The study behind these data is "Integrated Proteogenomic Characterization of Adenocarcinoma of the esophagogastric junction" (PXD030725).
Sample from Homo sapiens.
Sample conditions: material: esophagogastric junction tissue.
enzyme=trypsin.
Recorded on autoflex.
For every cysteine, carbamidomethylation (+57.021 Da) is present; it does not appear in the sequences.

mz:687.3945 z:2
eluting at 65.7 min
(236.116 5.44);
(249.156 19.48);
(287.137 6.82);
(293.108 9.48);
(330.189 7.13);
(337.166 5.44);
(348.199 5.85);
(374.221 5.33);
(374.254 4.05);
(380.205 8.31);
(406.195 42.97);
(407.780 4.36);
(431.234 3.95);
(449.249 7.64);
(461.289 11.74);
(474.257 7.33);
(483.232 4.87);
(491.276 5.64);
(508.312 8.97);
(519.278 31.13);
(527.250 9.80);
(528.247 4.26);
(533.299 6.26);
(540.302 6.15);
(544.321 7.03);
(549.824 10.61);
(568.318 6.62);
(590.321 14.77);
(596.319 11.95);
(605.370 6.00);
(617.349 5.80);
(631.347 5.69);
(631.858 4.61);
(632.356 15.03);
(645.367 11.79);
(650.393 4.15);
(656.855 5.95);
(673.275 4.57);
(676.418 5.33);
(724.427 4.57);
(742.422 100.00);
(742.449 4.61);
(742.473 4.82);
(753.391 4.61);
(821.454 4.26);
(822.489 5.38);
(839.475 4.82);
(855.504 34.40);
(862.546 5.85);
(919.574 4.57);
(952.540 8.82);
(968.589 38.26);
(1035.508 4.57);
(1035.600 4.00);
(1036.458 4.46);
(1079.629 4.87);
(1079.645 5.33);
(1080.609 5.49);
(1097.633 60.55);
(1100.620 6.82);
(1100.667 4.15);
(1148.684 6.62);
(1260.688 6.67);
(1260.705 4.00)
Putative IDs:
* IYELLPHITFK [almost certain, 99%]
Intensity explained: 60%
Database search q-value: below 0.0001
Protein: Eukaryotic translation initiation factor 4E type 3 (EIF4E3, Q8N5X7)
Observed mass: 1372.774 Da
Order taken from the database: I8-T9, F10-K11
Peak identities: a2+ at 249.156, internal LPH at 348.199, b3+ at 406.195, internal PHIT at 449.249, internal LLPH at 461.289, y4+ at 508.312, b4+ at 519.278, internal PHITF at 596.319, b5+ at 632.356, y5+ at 645.367, y6+ at 742.422, y7+ at 855.504, y8+ at 968.589, y9-H2O+ at 1079.629, b9+ at 1080.609, y9+ at 1097.633, y10+ at 1260.705